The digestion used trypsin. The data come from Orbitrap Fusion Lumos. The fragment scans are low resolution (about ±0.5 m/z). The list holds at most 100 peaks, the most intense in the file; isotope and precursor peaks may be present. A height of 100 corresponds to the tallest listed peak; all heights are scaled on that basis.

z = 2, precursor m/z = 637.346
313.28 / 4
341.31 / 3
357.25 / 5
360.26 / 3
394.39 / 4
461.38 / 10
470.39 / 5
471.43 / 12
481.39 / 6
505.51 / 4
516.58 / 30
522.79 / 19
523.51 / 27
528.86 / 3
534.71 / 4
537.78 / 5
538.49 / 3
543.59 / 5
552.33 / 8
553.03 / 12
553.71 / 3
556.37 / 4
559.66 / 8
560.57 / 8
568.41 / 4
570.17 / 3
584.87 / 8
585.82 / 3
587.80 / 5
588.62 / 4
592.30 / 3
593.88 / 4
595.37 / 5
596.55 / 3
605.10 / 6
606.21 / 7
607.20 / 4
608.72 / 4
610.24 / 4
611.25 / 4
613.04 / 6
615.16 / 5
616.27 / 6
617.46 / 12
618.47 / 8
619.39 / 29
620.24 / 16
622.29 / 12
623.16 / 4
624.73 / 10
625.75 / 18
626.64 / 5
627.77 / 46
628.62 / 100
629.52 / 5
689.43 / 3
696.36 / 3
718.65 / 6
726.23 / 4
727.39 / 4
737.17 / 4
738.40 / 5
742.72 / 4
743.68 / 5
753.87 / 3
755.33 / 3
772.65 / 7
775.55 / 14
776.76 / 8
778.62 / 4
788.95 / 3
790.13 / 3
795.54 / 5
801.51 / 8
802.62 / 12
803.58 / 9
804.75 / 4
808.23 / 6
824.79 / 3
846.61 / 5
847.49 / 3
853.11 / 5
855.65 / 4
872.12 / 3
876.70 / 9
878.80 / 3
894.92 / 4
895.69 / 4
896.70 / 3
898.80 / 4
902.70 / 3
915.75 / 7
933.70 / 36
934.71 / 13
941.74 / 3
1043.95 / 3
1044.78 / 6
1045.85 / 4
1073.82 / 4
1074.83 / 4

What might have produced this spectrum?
{"VAGIGTGGTVTGAGR": 0.99}

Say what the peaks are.
341.31,b4
461.38,y5
471.43,a6
481.39,b6-H2O
538.49,b7-H2O
560.57,y6
628.62,prec-H2O^2
718.65,y8
775.55,y9
876.70,y10
933.70,y11
934.71,y11 M+1